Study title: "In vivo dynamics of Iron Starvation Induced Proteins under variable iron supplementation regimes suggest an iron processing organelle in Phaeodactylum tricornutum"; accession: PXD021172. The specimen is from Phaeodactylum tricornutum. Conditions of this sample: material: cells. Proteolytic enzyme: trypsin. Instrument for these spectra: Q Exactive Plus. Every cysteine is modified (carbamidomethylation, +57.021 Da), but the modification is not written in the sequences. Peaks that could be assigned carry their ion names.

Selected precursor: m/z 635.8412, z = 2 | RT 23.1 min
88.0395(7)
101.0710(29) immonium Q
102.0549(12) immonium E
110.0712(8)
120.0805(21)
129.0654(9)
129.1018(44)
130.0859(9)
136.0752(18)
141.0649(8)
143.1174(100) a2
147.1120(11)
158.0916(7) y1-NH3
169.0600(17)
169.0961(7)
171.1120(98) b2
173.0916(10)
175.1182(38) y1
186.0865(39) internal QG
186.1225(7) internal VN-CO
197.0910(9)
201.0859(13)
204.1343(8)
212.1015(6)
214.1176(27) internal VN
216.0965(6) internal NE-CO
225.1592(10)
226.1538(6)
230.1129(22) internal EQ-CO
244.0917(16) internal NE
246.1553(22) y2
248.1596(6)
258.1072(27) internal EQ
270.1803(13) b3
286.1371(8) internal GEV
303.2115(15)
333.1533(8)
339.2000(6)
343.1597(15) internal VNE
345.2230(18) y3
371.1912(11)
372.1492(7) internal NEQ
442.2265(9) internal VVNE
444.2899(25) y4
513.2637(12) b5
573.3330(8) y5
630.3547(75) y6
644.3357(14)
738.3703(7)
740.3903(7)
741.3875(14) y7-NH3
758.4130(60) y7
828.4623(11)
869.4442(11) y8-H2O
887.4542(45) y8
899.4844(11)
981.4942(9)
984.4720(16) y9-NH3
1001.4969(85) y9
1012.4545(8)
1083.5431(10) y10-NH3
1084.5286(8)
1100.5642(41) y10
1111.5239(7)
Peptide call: AVVNEQGEVVAR - very strong, 99%
PTMs: none; Formula: C53H91N17O19; Share of listed intensity explained: 72%; Backbone bonds with an ion: 10 of 11; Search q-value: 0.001; Taxon: Phaeodactylum tricornutum; Precursor neutral mass: 1269.668 Da